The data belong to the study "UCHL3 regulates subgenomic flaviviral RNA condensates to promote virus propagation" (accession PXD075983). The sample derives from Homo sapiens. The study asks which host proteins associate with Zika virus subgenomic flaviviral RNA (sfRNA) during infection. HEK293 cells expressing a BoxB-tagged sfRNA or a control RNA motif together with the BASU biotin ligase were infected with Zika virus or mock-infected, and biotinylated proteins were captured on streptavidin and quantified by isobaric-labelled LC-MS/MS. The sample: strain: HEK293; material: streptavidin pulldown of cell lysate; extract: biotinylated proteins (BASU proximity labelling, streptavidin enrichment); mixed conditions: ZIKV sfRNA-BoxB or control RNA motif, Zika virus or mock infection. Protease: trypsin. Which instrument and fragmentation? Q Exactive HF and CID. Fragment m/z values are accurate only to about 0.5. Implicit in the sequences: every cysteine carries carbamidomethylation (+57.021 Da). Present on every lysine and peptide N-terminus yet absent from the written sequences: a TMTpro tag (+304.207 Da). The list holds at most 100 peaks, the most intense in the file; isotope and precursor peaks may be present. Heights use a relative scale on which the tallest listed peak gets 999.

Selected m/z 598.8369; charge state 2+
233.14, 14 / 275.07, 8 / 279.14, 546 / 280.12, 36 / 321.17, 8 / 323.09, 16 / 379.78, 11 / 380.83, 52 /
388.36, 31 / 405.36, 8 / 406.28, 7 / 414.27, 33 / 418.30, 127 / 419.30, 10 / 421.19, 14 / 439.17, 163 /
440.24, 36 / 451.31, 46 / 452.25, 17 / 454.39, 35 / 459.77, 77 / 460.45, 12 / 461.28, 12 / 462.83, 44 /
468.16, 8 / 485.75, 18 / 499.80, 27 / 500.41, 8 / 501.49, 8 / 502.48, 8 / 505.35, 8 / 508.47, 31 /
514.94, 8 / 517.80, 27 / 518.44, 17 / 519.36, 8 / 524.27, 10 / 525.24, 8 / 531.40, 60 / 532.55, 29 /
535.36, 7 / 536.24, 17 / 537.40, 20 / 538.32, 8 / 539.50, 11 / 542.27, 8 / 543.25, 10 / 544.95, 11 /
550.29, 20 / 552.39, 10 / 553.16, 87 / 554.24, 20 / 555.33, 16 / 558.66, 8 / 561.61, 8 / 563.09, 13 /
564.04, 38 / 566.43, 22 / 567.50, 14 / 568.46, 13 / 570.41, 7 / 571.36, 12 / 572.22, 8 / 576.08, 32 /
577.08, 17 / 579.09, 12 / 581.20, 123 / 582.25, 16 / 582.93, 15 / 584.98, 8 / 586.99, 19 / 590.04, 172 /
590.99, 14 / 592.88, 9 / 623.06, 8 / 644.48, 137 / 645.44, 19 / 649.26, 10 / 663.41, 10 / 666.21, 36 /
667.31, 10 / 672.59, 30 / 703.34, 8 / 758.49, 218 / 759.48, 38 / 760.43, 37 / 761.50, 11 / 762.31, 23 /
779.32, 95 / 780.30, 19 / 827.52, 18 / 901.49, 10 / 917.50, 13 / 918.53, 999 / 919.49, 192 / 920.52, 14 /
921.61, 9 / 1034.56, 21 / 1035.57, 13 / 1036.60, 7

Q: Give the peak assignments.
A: 279.14 is y2, 439.17 is y3, 553.16 is y4, 666.21 is y5, 779.32 is y6, 418.30 is b1, 531.40 is b2, 644.48 is b3, 758.49 is b4, 918.53 is b5, 762.31 is y6-17, 590.04 is parent-18^2, 419.30 is b1 M+1, 440.24 is y3 M+1, 554.24 is y4 M+1, 645.44 is b3 M+1, 667.31 is y5 M+1, 759.48 is b4 M+1, 780.30 is y6 M+1, 919.49 is b5 M+1

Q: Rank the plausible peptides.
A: ILLNCPY
Confidence in the match: very strong

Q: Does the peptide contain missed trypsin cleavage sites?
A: None.